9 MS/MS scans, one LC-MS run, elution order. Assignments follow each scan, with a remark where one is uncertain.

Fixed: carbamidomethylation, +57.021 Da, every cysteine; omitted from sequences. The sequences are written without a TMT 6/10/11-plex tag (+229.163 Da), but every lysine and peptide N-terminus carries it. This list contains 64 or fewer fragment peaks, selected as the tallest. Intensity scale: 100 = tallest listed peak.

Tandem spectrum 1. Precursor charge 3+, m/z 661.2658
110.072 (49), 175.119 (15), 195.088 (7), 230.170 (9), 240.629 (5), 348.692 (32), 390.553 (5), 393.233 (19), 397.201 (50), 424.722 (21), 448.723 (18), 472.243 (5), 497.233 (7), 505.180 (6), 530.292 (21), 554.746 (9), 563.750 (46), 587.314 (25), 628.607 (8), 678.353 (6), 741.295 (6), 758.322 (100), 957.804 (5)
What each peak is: 175.119 is y1 +R, 505.180 is y3 +SY(ph), 758.322 is y6 +PGV, 393.233 is b1 +Y, 530.292 is b2 +H, 587.314 is b3 +G, 741.295 is y6-NH3, 397.201 is b5-H3PO4²⁺, 563.750 is b8-H3PO4²⁺, 628.607 is precursor-H3PO4³⁺, 195.088 is HG internal, 110.072 is imm. H, 230.170 is cleaved tag
Plausible peptides: {"YHGHS(ph)MSDPGVSY(ph)R": 0.90, "YHGHSMS(ph)DPGVSY(ph)R": 0.05}
The peaks do not settle the modification site.
Modified residues: phosphorylation on S5 and phosphorylation on Y13
Bond coverage: 6 of 13

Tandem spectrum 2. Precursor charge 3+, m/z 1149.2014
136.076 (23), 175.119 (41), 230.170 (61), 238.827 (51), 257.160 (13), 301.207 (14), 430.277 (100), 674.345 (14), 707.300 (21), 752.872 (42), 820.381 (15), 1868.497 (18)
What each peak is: 175.119 is y1 +R, 430.277 is y4 +GVV, 674.345 is y6 +ED, 301.207 is b1 +A, 707.300 is b3 +Y(ph)Y, 820.381 is b4 +L, 752.872 is b8²⁺, 257.160 is y2-NH3, 136.076 is imm. Y, 230.170 is cleaved tag
Plausible peptides: {"AY(ph)YLPKDDEYYQFCYVDEDGVVR": 0.45, "AYY(ph)LPKDDEYYQFCYVDEDGVVR": 0.45}
The peaks do not settle the modification site.

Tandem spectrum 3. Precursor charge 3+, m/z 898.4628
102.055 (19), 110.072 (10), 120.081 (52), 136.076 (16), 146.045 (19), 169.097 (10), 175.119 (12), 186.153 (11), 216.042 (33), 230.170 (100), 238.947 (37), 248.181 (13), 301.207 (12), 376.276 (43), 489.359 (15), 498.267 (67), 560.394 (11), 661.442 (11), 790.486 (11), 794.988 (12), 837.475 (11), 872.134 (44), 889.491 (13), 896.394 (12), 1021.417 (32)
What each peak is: 376.276 is y1 +K, 489.359 is y2 +I, 560.394 is y3 +A, 661.442 is y4 +T, 790.486 is y5 +E, 301.207 is b1 +A, 1021.417 is b6, 102.055 is imm. E, 120.081 is imm. F, 136.076 is imm. Y, 216.042 is imm. Y(ph), 230.170 is cleaved tag
Plausible peptides: {"AY(ph)TNFDAERDALNIETAIK": 0.80, "AYT(ph)NFDAERDALNIETAIK": 0.10}
The peaks do not settle the modification site.

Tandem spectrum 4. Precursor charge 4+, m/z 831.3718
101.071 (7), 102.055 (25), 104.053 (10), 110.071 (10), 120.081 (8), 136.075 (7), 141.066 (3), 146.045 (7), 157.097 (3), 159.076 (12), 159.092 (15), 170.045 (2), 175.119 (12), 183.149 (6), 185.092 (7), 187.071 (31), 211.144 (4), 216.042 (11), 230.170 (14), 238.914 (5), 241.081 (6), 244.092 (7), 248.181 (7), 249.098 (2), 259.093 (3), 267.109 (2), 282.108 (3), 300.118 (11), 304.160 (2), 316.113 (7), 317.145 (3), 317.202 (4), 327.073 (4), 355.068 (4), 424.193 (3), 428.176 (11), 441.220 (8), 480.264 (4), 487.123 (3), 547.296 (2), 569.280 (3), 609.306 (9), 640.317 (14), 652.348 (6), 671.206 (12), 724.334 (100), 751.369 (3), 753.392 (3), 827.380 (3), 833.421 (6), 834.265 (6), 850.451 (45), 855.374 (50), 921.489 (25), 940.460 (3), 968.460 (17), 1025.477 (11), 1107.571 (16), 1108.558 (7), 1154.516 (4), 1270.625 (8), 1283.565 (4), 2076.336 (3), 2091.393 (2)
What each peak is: 175.119 is y1 +R, 304.160 is y2 +E, 441.220 is y3 +H, 569.280 is y4 +Q, 640.317 is y5 +A, 753.392 is y6 +L, 850.451 is y7 +P, 921.489 is y8 +A, 1107.571 is y9 +W, 1270.625 is y10 +Y, 317.202 is b1 +S, 480.264 is b2 +Y, 609.306 is b3 +E, 724.334 is b4 +D, 855.374 is b5 +M, 968.460 is b6 +I, 1025.477 is b7 +G, 1154.516 is b8 +E, 1283.565 is b9 +E, 424.193 is y3-NH3, 833.421 is y7-NH3, 827.380 is a5, 940.460 is a6, 157.097 is PS-CO internal, 159.076 is GE-CO internal, 183.149 is PL-CO internal, 185.092 is PS internal, 187.071 is GE internal, 211.144 is PL internal, 241.081 is EE-H2O internal, 244.092 is DQ internal, 249.098 is HE-H2O internal, 259.093 is EE internal, 267.109 is HE internal, 282.108 is PSD-H2O internal, 300.118 is PSD internal, 316.113 is GEE internal, 428.176 is PSDQ internal, 487.123 is DQY(ph) internal, 547.296 is PLAQH internal, 671.206 is PSDQY(ph) internal, 834.265 is PSDQY(ph)Y internal, 101.071 is imm. Q, 102.055 is imm. E, 104.053 is imm. M, 110.071 is imm. H, 136.075 is imm. Y, 159.092 is imm. W, 216.042 is imm. Y(ph), 230.170 is cleaved tag
Plausible peptides: {"SYEDMIGEEVPSDQY(ph)YWAPLAQHER": 0.70, "SYEDMIGEEVPS(ph)DQYYWAPLAQHER": 0.25}
The peaks do not settle the modification site.

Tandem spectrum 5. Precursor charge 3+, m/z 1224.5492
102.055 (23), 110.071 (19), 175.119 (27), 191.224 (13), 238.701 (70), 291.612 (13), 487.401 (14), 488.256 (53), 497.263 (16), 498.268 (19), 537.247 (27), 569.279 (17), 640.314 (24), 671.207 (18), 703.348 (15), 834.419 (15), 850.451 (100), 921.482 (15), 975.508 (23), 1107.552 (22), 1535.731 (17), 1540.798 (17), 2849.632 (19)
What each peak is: 175.119 is y1 +R, 569.279 is y4 +QHE, 640.314 is y5 +A, 850.451 is y7 +PL, 921.482 is y8 +A, 1107.552 is y9 +W, 537.247 is b6²⁺, 975.508 is b6-H3PO4, 488.256 is b6-H3PO4²⁺, 703.348 is b10-H3PO4²⁺, 671.207 is PSDQY(ph) internal, 102.055 is imm. E, 110.071 is imm. H
Plausible peptides: {"LRS(ph)YEDMIGEEVPSDQY(ph)YWAPLAQHER": 0.45, "LRS(ph)YEDMIGEEVPS(ph)DQYYWAPLAQHER": 0.25, "LRS(ph)YEDMIGEEVPSDQYY(ph)WAPLAQHER": 0.20}
The peaks do not settle the modification site.

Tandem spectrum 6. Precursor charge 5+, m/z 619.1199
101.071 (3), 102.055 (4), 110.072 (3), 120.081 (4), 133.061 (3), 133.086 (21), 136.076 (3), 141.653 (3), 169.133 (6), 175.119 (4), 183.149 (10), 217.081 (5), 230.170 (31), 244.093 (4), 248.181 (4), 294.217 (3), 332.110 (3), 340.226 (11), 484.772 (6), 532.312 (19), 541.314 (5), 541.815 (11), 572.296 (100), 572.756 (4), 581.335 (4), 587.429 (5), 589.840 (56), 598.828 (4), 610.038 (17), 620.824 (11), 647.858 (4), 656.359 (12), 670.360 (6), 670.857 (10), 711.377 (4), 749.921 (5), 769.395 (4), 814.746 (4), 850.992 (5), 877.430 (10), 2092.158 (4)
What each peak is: 175.119 is y1 +R, 340.226 is y3²⁺ +FK, 484.772 is y6²⁺ +SSD, 541.314 is y7²⁺ +L, 589.840 is y8²⁺ +P, 711.377 is y10²⁺ +QD, 587.429 is b1 +K, 294.217 is b1²⁺, 572.296 is b5²⁺, 620.824 is b6²⁺ +P, 670.360 is b7²⁺ +V, 532.312 is y7-H2O²⁺, 769.395 is b9-H2O²⁺, 217.081 is SE internal, 244.093 is DQ internal, 332.110 is SED internal, 101.071 is imm. Q, 102.055 is imm. E, 120.081 is imm. F, 136.076 is imm. Y, 230.170 is cleaved tag, 670.857 is b7²⁺+i
Plausible peptides: {"KPTY(ph)DPVSEDQDPLSSDFKR": 0.98}
Modified residues: phosphorylation on Y4
Bond coverage: 10 of 19

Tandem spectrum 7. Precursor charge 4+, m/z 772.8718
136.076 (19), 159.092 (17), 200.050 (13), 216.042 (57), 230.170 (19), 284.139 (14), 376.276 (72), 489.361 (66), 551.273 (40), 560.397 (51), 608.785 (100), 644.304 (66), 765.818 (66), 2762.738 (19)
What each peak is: 376.276 is y1 +K, 489.361 is y2 +L, 560.397 is y3 +A, 551.273 is b7²⁺, 608.785 is b8²⁺ +D, 644.304 is b9²⁺ +A, 765.818 is b10²⁺ +Y(ph), 284.139 is PW internal, 136.076 is imm. Y, 159.092 is imm. W, 216.042 is imm. Y(ph), 230.170 is cleaved tag
Plausible peptides: {"RLEENDDDAY(ph)LNSPWADNTALK": 0.85, "RLEENDDDAYLNS(ph)PWADNTALK": 0.05}
The peaks do not settle the modification site.
Modified residues: phosphorylation on Y10
Bond coverage: 7 of 21

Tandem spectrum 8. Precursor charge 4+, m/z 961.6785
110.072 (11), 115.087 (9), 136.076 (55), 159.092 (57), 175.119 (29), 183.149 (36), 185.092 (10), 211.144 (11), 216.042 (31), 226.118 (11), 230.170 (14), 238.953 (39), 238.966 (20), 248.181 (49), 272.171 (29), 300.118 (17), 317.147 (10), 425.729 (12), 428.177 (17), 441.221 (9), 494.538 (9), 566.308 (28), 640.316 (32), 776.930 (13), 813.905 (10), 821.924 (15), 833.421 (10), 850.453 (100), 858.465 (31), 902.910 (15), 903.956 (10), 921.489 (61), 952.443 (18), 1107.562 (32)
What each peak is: 175.119 is y1 +R, 441.221 is y3 +HE, 640.316 is y5 +AQ, 850.453 is y7 +PL, 425.729 is y7²⁺, 921.489 is y8 +A, 1107.562 is y9 +W, 902.910 is b12²⁺, 952.443 is b13²⁺ +V, 833.421 is y7-NH3, 566.308 is b7-H3PO4²⁺, 183.149 is PL-CO internal, 185.092 is PS internal, 211.144 is PL internal, 300.118 is PSD internal, 428.177 is PSDQ internal, 110.072 is imm. H, 136.076 is imm. Y, 159.092 is imm. W, 216.042 is imm. Y(ph), 230.170 is cleaved tag
Plausible peptides: {"RLRS(ph)YEDM(ox)IGEEVPSDQY(ph)YWAPLAQHER": 0.40, "RLRS(ph)YEDM(ox)IGEEVPSDQYY(ph)WAPLAQHER": 0.20, "RLRS(ph)YEDM(ox)IGEEVPS(ph)DQYYWAPLAQHER": 0.20, "RLRSY(ph)EDM(ox)IGEEVPS(ph)DQYYWAPLAQHER": 0.05}
The peaks do not settle the modification site.

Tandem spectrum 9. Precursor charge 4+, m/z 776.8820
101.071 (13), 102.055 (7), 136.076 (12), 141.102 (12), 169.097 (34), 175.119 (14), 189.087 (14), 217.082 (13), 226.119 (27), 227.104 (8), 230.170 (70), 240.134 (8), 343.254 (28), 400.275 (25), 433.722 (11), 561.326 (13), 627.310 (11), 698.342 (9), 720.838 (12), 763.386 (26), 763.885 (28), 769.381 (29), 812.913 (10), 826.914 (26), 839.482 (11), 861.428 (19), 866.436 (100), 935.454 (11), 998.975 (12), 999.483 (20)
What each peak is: 175.119 is y1 +R, 627.310 is y5, 698.342 is y6 +A, 769.381 is y7 +A, 866.436 is y8 +P, 433.722 is y8²⁺, 343.254 is b1 +L, 400.275 is b2 +G, 839.482 is b7, 720.838 is b11²⁺, 826.914 is b13²⁺ +LV, 998.975 is b16²⁺ +SEQ, 861.428 is b14-H2O²⁺, 141.102 is PA-CO internal, 169.097 is PA internal, 189.087 is TS internal, 217.082 is SE internal, 227.104 is EP internal, 240.134 is PAA internal, 101.071 is imm. Q, 102.055 is imm. E, 136.076 is imm. Y, 230.170 is cleaved tag, 999.483 is b16²⁺+i
Plausible peptides: {"LGPGGLDDRY(ph)SLVSEQLEPAATSTYR": 0.85, "LGPGGLDDRYS(ph)LVSEQLEPAATSTYR": 0.05}
The peaks do not settle the modification site.
Modified residues: phosphorylation on Y10
Bond coverage: 11 of 25

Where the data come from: The biological source of the sample is Homo sapiens. Sample conditions: material: epithelial cells; health: HER2-positive breast cancer; extract: phosphotyrosine immunoprecipitation and IMAC phosphopeptide enrichment. Proteins were subjected to digestion with trypsin. Mass spectrometer Q Exactive, fragmentation HCD.